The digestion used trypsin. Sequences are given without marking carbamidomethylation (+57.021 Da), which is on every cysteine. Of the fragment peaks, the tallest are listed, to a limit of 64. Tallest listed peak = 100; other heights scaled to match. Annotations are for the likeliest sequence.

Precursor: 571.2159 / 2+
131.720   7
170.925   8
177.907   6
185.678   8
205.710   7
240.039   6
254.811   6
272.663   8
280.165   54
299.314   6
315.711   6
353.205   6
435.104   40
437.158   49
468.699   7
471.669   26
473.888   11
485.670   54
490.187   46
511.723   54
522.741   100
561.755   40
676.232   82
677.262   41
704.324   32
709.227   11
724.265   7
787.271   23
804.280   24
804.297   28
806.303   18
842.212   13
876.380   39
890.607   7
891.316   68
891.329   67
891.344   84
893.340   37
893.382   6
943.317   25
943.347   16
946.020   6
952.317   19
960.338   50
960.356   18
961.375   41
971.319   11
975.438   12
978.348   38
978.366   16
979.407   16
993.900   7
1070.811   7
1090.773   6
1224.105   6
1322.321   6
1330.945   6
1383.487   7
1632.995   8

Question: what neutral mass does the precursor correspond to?
Multiplying (m/z − 1.00728) by 2 gives a neutral mass of 1140.417 Da.

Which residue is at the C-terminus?
Arginine [R].

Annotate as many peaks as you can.
437.158 = y6-H2O++ | 676.232 = y4 | 709.227 = b5 | 787.271 = y5-NH3 | 804.297 = y5 | 891.329 = y6

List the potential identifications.
1. YSSQY[Phospho]EER (high)

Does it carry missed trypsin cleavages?
It has none.